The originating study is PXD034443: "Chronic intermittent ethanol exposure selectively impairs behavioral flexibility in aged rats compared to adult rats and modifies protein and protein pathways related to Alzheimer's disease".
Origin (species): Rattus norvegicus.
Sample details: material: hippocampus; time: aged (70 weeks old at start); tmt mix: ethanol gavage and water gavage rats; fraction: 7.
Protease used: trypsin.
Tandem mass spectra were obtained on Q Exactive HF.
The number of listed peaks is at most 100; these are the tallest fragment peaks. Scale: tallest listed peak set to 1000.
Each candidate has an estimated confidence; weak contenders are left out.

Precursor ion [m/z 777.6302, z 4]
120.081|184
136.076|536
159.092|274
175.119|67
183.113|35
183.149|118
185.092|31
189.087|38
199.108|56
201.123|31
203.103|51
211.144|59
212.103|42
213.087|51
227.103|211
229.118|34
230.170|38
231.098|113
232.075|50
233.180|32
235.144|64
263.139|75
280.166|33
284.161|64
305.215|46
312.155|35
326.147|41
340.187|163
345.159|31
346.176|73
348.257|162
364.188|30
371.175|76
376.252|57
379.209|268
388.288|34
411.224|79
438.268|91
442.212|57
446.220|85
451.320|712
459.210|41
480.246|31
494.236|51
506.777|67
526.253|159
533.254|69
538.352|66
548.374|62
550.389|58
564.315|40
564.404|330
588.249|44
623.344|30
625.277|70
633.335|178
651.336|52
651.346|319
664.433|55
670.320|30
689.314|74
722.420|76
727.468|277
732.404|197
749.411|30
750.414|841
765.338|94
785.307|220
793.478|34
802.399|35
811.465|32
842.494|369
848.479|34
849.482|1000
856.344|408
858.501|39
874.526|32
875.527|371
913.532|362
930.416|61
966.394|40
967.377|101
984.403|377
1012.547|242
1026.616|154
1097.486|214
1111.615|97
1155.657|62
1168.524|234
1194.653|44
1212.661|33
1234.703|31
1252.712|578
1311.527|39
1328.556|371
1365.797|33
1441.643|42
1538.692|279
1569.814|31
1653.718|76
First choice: (tmtpro)-AMGSVVYVTEIDPIC(cam)ALQAC(cam)MDGFR, 99%
Formula: C128[13C]7H216N32[15N]2O41S4 | Mass error: -0.1 ppm | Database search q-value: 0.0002 | Protein: Adenosylhomocysteinase-like 2 (Ahcyl2, A0A8I6ABA9) | Position in protein: 451-475 | Organism: Rattus norvegicus | Stretches of unproven order: M2-G3, E10-I11, G23-F24
Labelled peaks:
- 175.119: y1
- 379.209: y3
- 494.236: y4
- 625.277: y5
- 785.307: y6
- 856.344: y7
- 984.403: y8
- 1097.486: y9
- 1168.524: y10
- 1328.556: y11
- 1441.643: y12
- 1538.692: y13
- 1653.718: y14
- 376.252: b1
- 564.315: b3
- 651.346: b4
- 750.414: b5
- 849.482: b6
- 1012.547: b7
- 1111.615: b8
- 1212.661: b9
- 1569.814: b12
- 966.394: y8-H2O
- 967.377: y8-NH3
- 1311.527: y11-NH3
- 633.335: b4-H2O
- 732.404: b5-H2O
- 1194.653: b9-H2O
- 348.257: a1
- 722.420: a5
- 183.113: VT-H2O internal
- 183.149: PI-CO internal
- 185.092: DP-CO internal
- 201.123: VT internal
- 203.103: TE-CO internal
- 211.144: PI internal
- 213.087: DP internal
- 229.118: ID internal
- 231.098: TE internal
- 232.075: C(cam)A internal
- 235.144: VY-CO internal
- 263.139: VY internal
- 345.159: IC(cam)A internal
- 346.176: YVT-H2O internal
- 364.188: YVT internal
- 371.175: PIC(cam) internal
- 442.212: PIC(cam)A internal
- 459.210: TEID internal
- 120.081: imm. F
- 136.076: imm. Y
- 305.215: intact tag